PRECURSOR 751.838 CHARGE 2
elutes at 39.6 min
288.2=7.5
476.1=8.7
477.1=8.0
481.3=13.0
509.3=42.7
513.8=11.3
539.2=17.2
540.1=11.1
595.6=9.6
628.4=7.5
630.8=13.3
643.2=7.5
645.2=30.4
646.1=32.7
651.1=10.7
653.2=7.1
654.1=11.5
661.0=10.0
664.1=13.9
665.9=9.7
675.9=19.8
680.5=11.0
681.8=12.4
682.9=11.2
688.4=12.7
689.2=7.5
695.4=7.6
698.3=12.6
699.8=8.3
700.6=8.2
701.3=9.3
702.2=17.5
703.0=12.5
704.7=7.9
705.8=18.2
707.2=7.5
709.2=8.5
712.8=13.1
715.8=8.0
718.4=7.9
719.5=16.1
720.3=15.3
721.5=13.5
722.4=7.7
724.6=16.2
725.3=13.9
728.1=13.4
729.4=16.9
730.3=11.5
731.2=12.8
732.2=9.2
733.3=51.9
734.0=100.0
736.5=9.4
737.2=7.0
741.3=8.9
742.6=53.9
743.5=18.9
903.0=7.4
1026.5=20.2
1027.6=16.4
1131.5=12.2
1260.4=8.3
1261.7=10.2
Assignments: 288.2: y2 | 1131.5: y9 | 1260.4: y10 | 630.8: y10++ | 695.4: y11++ | 737.2: b6 | 1026.5: y8-H2O | 742.6: p-H2O++ | 1027.6: y8-H2O M+1
Candidate: LEESYDM(diox)ESVLR
ID confidence: unlikely

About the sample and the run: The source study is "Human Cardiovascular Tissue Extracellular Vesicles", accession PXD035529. Protein digestion was performed with trypsin. MS instrument: Orbitrap Fusion Lumos | fragmentation: CID. Low-resolution MS/MS; allow 0.5 m/z on fragment masses.